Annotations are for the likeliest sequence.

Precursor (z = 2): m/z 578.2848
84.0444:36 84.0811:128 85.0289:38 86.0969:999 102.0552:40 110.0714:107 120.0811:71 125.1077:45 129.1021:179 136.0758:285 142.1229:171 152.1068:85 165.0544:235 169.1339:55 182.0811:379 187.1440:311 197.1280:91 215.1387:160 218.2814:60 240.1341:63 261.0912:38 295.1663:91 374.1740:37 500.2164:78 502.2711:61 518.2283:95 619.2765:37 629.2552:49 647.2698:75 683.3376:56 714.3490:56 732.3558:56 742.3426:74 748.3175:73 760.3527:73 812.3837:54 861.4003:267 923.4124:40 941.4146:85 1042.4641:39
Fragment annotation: imm(E-H2O) (84.0444) | imm(K-NH3) (84.0811) | imm(L/I) (86.0969) | imm(E) (102.0552) | imm(Y) (136.0758) | y1 (182.0811) | a2 (187.1440) | b2-H2O (197.1280) | b2 (215.1387) | int. ME (261.0912) | y2 (295.1663) | int. MEL (374.1740) | int. KMEL (502.2711) | int. EEKM (518.2283) | y5 (683.3376) | b6-H2O (714.3490) | b6 (732.3558) | y6 (812.3837) | b7 (861.4003) | y7-H2O (923.4124) | y7 (941.4146) | y8 (1042.4641)
Call: LTEEKMELY
Confidence: 99%
Elemental formula: C51H82N10O18S
Theoretical neutral mass: 1154.5529 Da
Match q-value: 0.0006
Neutral mass: 1154.555 Da

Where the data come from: Sampled organism(s): Homo sapiens. Experimental condition: extract: MHC class I immunoprecipitated peptides. The peptides under study were measured in the absence of a protease digestion step. Source instrument: orbitrap.